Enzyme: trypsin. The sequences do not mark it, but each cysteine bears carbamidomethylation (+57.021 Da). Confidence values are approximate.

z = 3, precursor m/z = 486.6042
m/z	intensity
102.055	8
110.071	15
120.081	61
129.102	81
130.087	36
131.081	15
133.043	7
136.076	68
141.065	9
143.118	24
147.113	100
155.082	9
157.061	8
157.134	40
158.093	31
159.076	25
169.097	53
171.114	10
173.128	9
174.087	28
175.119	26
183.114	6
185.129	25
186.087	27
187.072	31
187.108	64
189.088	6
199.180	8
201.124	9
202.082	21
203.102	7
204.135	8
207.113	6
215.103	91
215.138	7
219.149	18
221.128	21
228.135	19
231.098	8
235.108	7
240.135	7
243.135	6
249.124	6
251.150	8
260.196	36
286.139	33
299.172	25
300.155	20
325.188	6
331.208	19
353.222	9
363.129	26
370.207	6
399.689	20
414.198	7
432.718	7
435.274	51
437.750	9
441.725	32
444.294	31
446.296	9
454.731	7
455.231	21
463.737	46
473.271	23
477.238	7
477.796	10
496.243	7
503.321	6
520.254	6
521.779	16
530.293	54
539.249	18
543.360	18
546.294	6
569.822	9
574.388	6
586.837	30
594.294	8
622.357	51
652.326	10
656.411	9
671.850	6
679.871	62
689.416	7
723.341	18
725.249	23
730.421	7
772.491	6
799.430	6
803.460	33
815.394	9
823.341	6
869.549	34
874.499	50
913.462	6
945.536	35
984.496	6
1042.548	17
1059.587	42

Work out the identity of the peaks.
mz,ion
147.113,y1+ +K
260.196,y2+ +I
446.296,y4+ +SV
574.388,y5+ +K
689.416,y6+ +D
803.460,y7+ +N
874.499,y8+ +A
437.750,y8++
945.536,y9+ +A
473.271,y9++
1059.587,y10+ +N
530.293,y10++
586.837,y11++ +L
622.357,y12++ +A
679.871,y13++ +D
215.103,b2+ +VD
286.139,b3+ +A
129.102,y1-H2O+
130.087,y1-NH3+
215.138,y4-NH3++
1042.548,y10-NH3+
521.779,y10-NH3++
496.243,b5-NH3+
187.108,a2+
299.172,internal ALN
300.155,internal DAL
370.207,internal ALNA
414.198,internal DALN

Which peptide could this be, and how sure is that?
VDALNAANDKSVIK [secure, 99%]

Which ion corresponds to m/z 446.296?
It is y4+ at m/z 446.296: the last 4 residues (SVIK), charge 1+.